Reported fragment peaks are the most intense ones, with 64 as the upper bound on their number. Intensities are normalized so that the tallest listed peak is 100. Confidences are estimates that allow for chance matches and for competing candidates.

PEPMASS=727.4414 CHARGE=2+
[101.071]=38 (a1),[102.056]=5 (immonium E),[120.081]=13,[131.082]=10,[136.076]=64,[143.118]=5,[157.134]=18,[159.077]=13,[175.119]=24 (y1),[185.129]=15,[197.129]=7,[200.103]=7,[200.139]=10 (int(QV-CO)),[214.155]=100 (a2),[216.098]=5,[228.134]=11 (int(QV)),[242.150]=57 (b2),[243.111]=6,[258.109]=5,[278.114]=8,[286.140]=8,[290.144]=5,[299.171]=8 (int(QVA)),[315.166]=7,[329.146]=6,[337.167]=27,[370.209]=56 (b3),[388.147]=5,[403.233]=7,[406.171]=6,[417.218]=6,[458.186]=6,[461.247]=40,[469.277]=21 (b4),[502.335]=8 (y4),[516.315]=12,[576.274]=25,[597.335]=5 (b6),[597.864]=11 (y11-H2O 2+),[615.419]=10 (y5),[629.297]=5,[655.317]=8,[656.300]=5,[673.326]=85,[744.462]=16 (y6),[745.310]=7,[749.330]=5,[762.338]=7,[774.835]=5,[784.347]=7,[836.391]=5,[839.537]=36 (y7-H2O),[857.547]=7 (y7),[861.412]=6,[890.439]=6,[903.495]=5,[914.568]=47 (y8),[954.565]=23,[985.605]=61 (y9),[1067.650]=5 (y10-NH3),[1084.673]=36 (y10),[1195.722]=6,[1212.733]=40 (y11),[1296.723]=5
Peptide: [Carbamidomethyl]-ALQVAGLEITLIR
Confidence in the match: 0.70
Other contenders: none found
Measured neutral mass: 1452.868 Da

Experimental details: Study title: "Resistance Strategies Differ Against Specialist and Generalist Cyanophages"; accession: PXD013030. Sample conditions: organism: Synechococcus; treatment: cyanophage infection. Digestion was done with trypsin. Recorded with HCD fragmentation (instrument: Q Exactive).